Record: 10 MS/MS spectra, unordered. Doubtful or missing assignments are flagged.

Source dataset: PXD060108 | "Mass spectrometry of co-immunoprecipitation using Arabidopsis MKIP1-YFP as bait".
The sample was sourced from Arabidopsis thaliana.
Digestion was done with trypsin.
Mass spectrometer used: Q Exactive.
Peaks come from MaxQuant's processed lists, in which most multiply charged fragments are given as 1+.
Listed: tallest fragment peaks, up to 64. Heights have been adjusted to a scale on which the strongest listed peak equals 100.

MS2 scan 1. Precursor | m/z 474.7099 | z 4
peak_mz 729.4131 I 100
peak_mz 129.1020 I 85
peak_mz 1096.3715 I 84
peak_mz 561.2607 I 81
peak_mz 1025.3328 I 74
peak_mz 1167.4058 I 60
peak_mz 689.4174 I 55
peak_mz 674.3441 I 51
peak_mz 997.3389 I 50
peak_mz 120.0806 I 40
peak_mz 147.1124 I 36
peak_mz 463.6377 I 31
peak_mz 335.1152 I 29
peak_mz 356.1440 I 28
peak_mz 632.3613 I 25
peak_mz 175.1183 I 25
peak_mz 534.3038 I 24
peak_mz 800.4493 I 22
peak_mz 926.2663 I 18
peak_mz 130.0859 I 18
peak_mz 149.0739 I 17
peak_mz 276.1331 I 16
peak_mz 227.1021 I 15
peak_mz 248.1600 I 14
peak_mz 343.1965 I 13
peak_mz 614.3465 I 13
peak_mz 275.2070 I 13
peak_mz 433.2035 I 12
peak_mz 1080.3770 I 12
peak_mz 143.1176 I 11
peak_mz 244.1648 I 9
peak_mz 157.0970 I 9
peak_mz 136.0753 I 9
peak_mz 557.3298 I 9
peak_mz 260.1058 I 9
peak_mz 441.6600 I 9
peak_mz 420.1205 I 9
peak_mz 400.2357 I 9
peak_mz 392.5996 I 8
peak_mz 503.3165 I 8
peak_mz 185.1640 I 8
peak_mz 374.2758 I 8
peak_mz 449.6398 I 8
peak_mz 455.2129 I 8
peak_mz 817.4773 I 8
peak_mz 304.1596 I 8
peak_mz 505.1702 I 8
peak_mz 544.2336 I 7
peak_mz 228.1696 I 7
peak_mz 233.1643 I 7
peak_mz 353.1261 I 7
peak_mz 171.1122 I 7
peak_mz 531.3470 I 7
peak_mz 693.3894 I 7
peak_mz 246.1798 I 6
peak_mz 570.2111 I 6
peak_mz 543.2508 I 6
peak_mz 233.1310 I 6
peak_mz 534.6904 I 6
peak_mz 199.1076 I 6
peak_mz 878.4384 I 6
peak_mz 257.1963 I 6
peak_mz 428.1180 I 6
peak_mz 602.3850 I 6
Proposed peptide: DGEEGEEAAVAAPEEVKK, carrying a calcium ion in place of two protons (+37.947 Da) at an undetermined site
Probability correct: 90%
Species: Arabidopsis thaliana
Precursor neutral mass: 1894.810 Da
Annotated peaks: y(1)-H2O+ at 129.1020; y(1)-NH3+ at 130.0859; y(1)+ at 147.1124; y(2)-H2O+ at 257.1963; y(2)+ at 275.2070; PEE internal at 356.1440; y(3)+ at 374.2758; PEEV internal at 455.2129; y(4)+ at 503.3165; y(5)-H2O+ at 614.3465; y(5)+ at 632.3613; y(6)+ at 729.4131; y(7)+ at 800.4493; b(9)+ at 926.2663; a(10)+ at 997.3389; b(10)+ at 1025.3328; b(11)+ at 1096.3715; b(12)+ at 1167.4058

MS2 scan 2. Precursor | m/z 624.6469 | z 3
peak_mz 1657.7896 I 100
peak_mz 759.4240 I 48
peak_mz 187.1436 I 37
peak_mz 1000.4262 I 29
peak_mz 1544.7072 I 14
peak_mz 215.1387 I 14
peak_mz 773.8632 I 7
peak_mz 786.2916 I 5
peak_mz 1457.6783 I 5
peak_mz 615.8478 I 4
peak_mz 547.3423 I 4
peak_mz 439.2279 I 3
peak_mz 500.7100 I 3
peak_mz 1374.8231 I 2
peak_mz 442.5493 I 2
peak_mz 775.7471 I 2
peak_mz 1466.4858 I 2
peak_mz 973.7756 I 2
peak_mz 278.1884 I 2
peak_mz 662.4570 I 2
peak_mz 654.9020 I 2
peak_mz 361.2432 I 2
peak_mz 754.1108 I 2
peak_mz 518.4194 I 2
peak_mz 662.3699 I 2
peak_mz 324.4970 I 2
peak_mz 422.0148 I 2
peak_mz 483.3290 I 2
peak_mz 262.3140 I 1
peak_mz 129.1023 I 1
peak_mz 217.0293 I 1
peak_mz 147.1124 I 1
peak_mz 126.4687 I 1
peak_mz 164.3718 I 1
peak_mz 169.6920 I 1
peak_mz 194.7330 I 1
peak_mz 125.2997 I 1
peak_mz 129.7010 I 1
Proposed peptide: TILSSETMDIPDSVTIK with a sodium ion in place of a proton (+21.982 Da); the site is not settled
Probability correct: 90%
Precursor neutral mass: 1870.919 Da
Annotated peaks: y(1)-H2O+ at 129.1023; y(1)+ at 147.1124; a(2)+ at 187.1436; b(2)+ at 215.1387; y(3)+ at 361.2432; y(5)+ at 547.3423; y(6)+ at 662.3699; y(7)+ at 759.4240; b(9)+ at 1000.4262; y(13)+ at 1457.6783; y(14)+ at 1544.7072; y(15)+ at 1657.7896

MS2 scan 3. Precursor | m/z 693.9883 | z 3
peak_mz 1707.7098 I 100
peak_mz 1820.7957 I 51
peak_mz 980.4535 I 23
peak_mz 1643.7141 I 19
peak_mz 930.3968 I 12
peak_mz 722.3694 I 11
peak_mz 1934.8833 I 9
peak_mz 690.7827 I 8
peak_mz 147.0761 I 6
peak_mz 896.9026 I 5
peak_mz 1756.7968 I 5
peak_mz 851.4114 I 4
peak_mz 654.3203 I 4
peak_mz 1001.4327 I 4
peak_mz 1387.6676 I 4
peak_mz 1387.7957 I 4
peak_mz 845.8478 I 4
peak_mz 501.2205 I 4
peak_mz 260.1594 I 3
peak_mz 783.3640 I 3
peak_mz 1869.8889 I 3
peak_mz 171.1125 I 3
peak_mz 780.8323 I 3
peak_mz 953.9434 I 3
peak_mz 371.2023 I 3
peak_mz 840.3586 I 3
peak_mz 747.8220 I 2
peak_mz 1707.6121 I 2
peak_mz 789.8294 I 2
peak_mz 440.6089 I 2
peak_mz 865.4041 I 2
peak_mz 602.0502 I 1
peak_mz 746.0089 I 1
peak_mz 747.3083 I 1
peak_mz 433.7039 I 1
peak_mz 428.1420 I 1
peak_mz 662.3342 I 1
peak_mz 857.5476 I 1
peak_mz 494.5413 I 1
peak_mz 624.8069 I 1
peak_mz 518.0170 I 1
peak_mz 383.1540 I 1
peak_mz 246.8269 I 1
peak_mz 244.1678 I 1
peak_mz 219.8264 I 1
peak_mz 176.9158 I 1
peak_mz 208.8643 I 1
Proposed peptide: VDRPADEM[Oxidation]AVEEPTEIIGA with a sodium ion in place of a proton (+21.982 Da) (unlocalised)
Probability correct: 90%
Precursor neutral mass: 2078.943 Da
Annotated peaks: y(2)+ at 147.0761; AV internal at 171.1125; y(3)+ at 260.1594; b(3)+ at 371.2023; b(9)++ at 501.2205; b(6)+ at 654.3203; b(12)++ at 690.7827; b(14)-H2O++ at 780.8323; b(7)+ at 783.3640; b(15)-NH3++ at 845.8478; y(8)+ at 851.4114; b(8)+ at 930.3968; y(9)+ at 980.4535; b(9)+ at 1001.4327; b(15)-CH4SO+ at 1643.7141; b(15)+ at 1707.7098; b(16)-CH4SO+ at 1756.7968; b(16)+ at 1820.7957; b(17)-CH4SO+ at 1869.8889

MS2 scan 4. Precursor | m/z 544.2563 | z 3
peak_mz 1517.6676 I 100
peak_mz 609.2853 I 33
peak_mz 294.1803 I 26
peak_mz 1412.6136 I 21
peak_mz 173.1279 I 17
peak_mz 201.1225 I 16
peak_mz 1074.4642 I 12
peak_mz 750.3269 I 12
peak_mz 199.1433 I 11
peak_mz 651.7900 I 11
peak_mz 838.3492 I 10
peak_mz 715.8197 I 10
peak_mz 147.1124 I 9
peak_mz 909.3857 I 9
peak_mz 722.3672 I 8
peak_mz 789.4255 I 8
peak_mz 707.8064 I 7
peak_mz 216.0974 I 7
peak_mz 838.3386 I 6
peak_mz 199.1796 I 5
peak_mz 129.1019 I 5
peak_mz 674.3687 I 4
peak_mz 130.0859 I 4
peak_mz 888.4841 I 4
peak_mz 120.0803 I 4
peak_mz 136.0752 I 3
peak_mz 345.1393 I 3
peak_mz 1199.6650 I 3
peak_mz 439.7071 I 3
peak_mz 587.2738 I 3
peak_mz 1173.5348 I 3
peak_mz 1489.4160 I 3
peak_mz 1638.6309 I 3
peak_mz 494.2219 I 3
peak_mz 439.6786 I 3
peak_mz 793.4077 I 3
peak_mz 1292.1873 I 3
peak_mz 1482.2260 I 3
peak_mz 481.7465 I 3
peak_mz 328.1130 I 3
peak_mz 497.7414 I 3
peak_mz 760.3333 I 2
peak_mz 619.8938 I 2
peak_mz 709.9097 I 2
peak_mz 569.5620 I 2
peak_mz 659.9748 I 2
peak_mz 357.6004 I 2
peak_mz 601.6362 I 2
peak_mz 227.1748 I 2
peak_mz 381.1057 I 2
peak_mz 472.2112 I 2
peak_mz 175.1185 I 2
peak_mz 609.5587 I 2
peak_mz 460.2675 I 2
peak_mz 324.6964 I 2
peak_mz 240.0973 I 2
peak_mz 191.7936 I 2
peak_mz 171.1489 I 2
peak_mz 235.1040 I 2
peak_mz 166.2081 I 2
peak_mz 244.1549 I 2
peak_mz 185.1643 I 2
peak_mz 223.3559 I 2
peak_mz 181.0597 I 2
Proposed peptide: ISQEVSGDALGEEFK, carrying a sodium ion in place of a proton (+21.982 Da) at an undetermined site
Probability correct: 70%
Other contenders: LSQEVSGDALGEEFK + a sodium ion in place of a proton (+21.982 Da) (site open) (20%)
Precursor neutral mass: 1629.747 Da
Annotated peaks, assuming the first: Imm-F at 120.0803; y(1)-H2O+ at 129.1019; y(1)-NH3+ at 130.0859; y(1)+ at 147.1124; a(2)+ at 173.1279; b(2)+ at 201.1225; SQ internal at 216.0974; y(2)+ at 294.1803; SQE internal at 345.1393; y(9)++ at 494.2219; y(11)++ at 587.2738; y(5)+ at 609.2853; y(12)++ at 651.7900; y(13)++ at 715.8197; y(6)+ at 722.3672; y(14)-H2O++ at 750.3269; y(7)+ at 793.4077; b(8)+ at 838.3492; b(9)+ at 909.3857; y(10)+ at 1074.4642; y(11)+ at 1173.5348; y(13)-H2O+ at 1412.6136; y(14)+ at 1517.6676

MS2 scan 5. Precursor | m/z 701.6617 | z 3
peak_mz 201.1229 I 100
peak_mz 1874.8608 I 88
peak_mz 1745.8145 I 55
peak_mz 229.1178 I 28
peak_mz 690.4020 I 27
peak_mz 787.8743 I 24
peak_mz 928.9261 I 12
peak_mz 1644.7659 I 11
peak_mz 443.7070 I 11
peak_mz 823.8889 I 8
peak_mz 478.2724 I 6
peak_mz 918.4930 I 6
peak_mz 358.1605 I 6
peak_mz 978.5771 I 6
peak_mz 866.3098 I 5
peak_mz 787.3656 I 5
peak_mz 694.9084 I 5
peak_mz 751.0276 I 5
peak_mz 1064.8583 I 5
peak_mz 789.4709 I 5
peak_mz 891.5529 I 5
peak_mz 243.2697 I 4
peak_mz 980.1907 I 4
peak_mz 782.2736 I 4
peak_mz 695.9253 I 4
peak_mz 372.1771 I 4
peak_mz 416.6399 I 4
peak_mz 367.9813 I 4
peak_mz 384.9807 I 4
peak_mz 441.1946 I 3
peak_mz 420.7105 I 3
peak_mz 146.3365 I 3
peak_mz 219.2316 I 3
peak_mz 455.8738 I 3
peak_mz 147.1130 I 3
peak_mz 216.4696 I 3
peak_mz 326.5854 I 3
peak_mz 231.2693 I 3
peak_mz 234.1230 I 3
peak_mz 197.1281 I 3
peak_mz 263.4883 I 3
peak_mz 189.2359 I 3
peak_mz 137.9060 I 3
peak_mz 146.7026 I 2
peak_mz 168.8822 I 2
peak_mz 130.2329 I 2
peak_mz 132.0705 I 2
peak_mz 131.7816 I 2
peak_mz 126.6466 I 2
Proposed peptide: DIETAGFQEGDEVSLETLK with a sodium ion in place of a proton (+21.982 Da) (unlocalised)
Probability correct: 40%
Precursor neutral mass: 2101.963 Da
Annotated peaks: y(1)+ at 147.1130; a(2)+ at 201.1229; b(2)+ at 229.1178; b(3)+ at 358.1605; b(4)-H2O+ at 441.1946; y(6)+ at 690.4020; y(14)++ at 787.3656; y(7)+ at 789.4709; y(17)-H2O++ at 928.9261; y(15)+ at 1644.7659; y(16)+ at 1745.8145; y(17)+ at 1874.8608

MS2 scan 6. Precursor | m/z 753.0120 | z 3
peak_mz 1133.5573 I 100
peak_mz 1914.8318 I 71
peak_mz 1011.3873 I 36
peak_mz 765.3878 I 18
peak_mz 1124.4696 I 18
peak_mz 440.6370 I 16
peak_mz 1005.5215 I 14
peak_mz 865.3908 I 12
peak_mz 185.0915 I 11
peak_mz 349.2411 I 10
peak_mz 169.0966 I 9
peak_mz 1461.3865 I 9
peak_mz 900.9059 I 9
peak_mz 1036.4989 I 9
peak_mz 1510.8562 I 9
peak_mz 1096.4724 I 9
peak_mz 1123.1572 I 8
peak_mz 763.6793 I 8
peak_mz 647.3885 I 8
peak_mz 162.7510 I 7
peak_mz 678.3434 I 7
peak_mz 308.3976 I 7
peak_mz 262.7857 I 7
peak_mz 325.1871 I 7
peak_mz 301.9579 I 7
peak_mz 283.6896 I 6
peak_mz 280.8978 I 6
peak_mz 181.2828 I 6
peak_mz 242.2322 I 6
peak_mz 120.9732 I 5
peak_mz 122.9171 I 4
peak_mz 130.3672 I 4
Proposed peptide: VGSVDAEEDSIPAAESQFEVR + a sodium ion in place of a proton (+21.982 Da) (site open)
Probability correct: 40%
Precursor neutral mass: 2256.014 Da
Annotated peaks: PA internal at 169.0966; b(4)-H2O+ at 325.1871; y(6)+ at 765.3878; b(10)+ at 1011.3873; y(9)+ at 1036.4989; a(11)+ at 1096.4724; b(11)+ at 1124.4696; y(10)+ at 1133.5573; y(17)+ at 1914.8318

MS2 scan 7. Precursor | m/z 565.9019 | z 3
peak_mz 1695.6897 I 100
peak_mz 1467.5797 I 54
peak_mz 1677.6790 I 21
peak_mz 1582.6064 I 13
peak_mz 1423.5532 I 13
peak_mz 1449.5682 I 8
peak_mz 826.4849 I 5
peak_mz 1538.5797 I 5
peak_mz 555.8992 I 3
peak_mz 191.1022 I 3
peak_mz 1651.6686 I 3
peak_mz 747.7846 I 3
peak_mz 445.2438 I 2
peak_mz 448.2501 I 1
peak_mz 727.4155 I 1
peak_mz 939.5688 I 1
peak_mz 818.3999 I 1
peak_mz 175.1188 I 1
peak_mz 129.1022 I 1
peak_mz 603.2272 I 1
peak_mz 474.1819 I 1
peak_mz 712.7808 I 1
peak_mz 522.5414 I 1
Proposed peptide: LDTGNYSWGSEATTR with a calcium ion in place of two protons (+37.947 Da); the site is not settled
Probability correct: 40%
Precursor neutral mass: 1694.684 Da
Annotated peaks: y(1)+ at 175.1188; y(4)+ at 448.2501; y(13)-H2O+ at 1449.5682; y(13)+ at 1467.5797; y(14)+ at 1582.6064; p+ at 1695.6897

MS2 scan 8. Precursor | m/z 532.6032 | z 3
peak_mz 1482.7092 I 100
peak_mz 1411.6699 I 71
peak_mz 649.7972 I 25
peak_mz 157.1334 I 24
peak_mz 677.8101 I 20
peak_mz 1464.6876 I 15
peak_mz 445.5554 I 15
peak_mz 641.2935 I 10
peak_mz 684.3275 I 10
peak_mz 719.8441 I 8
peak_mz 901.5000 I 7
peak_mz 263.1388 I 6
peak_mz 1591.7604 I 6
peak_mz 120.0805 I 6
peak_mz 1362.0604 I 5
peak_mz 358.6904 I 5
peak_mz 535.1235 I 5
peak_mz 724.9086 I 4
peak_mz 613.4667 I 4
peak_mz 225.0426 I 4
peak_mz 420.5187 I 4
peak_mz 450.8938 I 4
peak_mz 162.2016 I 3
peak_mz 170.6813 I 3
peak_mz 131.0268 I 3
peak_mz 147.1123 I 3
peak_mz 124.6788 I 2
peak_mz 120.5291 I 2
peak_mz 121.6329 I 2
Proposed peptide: unassigned
Precursor neutral mass: 1594.788 Da

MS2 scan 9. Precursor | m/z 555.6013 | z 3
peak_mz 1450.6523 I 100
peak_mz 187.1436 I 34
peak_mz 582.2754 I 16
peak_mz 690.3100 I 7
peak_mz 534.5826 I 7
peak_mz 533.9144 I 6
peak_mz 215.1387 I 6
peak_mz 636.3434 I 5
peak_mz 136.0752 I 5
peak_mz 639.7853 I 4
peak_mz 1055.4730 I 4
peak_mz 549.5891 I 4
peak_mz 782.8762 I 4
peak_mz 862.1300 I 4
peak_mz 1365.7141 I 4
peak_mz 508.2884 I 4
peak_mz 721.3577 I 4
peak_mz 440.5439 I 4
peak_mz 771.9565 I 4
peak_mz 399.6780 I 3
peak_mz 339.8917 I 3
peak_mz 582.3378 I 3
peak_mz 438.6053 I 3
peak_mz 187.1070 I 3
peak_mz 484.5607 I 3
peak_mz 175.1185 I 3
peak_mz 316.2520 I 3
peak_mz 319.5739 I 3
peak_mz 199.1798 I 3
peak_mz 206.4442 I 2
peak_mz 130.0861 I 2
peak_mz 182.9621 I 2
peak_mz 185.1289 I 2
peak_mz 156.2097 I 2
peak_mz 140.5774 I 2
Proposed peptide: TLATDGYDAVQIGYR with a sodium ion in place of a proton (+21.982 Da); the site is not settled
Probability correct: 90%
Precursor neutral mass: 1663.782 Da
Annotated peaks: Imm-Y at 136.0752; y(1)+ at 175.1185; LA internal at 185.1289; a(2)+ at 187.1436; b(2)+ at 215.1387; y(4)+ at 508.2884; p-H2O+++ at 549.5891; y(10)++ at 582.2754; y(5)+ at 636.3434; y(11)++ at 639.7853; y(12)++ at 690.3100; y(13)+ at 1450.6523

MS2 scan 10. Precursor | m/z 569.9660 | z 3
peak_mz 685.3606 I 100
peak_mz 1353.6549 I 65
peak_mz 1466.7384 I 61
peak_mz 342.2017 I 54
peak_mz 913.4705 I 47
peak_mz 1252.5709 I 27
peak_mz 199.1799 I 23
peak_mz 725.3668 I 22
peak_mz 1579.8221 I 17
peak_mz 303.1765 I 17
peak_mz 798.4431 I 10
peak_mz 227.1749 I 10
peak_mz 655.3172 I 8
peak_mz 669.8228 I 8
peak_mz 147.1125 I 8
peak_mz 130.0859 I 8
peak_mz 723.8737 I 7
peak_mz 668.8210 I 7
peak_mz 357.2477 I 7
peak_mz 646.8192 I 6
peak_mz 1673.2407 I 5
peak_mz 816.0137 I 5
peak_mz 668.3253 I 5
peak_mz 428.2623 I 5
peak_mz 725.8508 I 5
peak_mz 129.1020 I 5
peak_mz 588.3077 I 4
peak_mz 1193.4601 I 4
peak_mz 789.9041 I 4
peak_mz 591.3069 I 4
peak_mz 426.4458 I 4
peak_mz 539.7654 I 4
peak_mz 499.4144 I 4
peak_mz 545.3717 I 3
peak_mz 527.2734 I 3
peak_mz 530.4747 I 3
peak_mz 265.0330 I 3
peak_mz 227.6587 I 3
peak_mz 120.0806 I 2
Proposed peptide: GAIIGDTIVSGTEVPIK, carrying a calcium ion in place of two protons (+37.947 Da) at an undetermined site
Probability correct: 40%
Precursor neutral mass: 1706.876 Da
Annotated peaks: y(1)-H2O+ at 129.1020; y(1)-NH3+ at 130.0859; y(1)+ at 147.1125; y(3)+ at 357.2477; y(11)++ at 591.3069; y(13)-H2O++ at 668.3253; y(13)-NH3++ at 668.8210; y(14)-NH3++ at 725.3668; b(13)+ at 1252.5709; y(13)+ at 1353.6549; y(14)+ at 1466.7384; y(15)+ at 1579.8221